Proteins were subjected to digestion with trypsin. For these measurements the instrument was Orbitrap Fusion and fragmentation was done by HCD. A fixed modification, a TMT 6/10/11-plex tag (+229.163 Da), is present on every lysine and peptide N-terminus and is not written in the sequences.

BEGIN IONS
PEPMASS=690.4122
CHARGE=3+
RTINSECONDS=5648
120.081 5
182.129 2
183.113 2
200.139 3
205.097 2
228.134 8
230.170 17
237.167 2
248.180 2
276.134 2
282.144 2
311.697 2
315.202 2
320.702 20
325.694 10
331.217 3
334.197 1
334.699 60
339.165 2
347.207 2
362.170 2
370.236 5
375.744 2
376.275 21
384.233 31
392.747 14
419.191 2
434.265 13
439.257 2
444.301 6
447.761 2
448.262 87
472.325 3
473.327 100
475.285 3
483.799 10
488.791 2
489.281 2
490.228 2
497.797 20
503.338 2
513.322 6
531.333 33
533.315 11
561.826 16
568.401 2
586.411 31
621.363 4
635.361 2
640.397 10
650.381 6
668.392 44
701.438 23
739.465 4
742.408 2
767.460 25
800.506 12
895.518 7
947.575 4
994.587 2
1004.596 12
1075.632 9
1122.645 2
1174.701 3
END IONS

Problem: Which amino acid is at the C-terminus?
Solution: Lysine [K].

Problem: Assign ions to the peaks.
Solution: F immonium at 120.08, internal VQ-CO at 200.14, internal GF at 205.10, internal VQ at 228.13, intact tag at 230.17, y(2)²⁺ at 237.17, internal AGF at 276.13, b(4)-H2O²⁺ at 325.69, b(1) at 331.22, b(4)²⁺ at 334.70, internal FVD at 362.17, y(1) at 376.28, b(5)²⁺ at 384.23, internal GFVD at 419.19, b(6)-H2O²⁺ at 439.26, b(2) at 444.30, b(6)²⁺ at 448.26, y(2) at 473.33, b(7)-H2O²⁺ at 488.79, b(7)-NH3²⁺ at 489.28, b(7)²⁺ at 497.80, a(3) at 503.34, b(3)-H2O at 513.32, b(3) at 531.33, b(8)²⁺ at 533.32, b(9)²⁺ at 561.83, y(3)-H2O at 568.40, y(3) at 586.41, b(10)²⁺ at 635.36, a(4) at 640.40, b(4)-H2O at 650.38, b(4) at 668.39, y(4) at 701.44, a(5) at 739.47, b(12)²⁺ at 742.41, b(5) at 767.46, y(5) at 800.51, b(6) at 895.52, y(6) at 947.58, b(7) at 994.59, y(7) at 1004.60, y(8) at 1075.63, b(9) at 1122.65, y(9) at 1174.70

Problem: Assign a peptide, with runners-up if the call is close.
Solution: TLSHVQVAGFVDLPK (prob. 99%)

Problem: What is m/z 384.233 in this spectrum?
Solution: The ion b(5)²⁺ gives the peak at m/z 384.233; it corresponds to the first 5 residues (TLSHV), charge 2+.

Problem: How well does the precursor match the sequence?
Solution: The m/z should be 690.4102 in theory, so the error is +3.0 ppm.